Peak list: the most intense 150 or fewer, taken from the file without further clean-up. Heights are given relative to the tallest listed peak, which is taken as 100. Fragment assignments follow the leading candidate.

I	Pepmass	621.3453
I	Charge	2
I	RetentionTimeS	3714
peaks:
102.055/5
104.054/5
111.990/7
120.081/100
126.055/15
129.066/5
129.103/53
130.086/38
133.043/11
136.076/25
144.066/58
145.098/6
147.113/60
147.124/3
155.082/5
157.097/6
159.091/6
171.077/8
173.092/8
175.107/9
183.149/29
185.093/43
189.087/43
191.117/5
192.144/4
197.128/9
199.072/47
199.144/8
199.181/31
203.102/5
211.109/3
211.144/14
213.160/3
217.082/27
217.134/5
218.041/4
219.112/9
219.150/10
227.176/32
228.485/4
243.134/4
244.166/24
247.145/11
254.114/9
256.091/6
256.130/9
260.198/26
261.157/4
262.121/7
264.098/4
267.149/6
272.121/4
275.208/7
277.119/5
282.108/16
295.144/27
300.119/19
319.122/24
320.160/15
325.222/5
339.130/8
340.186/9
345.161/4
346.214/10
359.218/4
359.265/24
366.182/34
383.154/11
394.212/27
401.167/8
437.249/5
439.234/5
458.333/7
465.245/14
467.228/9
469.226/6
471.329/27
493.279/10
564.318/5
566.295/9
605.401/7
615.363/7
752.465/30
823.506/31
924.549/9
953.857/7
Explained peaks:
147.113: y1
260.198: y2
359.265: y3
458.333: y4
605.401: y5
752.465: y6
823.506: y7
924.549: y8
217.082: b2
129.103: y1-H2O
130.086: y1-NH3
199.072: b2-H2O
300.119: b3-H2O
401.167: b4-H2O
189.087: a2
320.160: internal-TAF
346.214: internal-FVV
366.182: internal-AFF
394.212: internal-FFV
467.228: internal-TAFF
493.279: internal-FFVV
120.081: imm F
Rank 1: DTTTAFFVVIK
Match probability: 99%
Elemental formula: C59H92N12O17; Monoisotopic mass: 1240.6703 Da; Protein match: Choline/carnitine/betaine transporter OpuD1 (opuD1, S5ZJ74); Protein positions: 378-388; Neutral mass: 1240.676 Da; Residues the ladder does not order: D1-T2

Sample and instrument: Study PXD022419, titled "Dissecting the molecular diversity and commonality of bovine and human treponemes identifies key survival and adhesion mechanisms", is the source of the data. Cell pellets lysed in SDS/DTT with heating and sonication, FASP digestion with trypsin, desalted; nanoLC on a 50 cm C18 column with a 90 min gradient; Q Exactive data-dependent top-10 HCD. Recorded for this sample: organism: Treponema pedis; material: cell pellet. Protease: trypsin. Recorded on Q Exactive.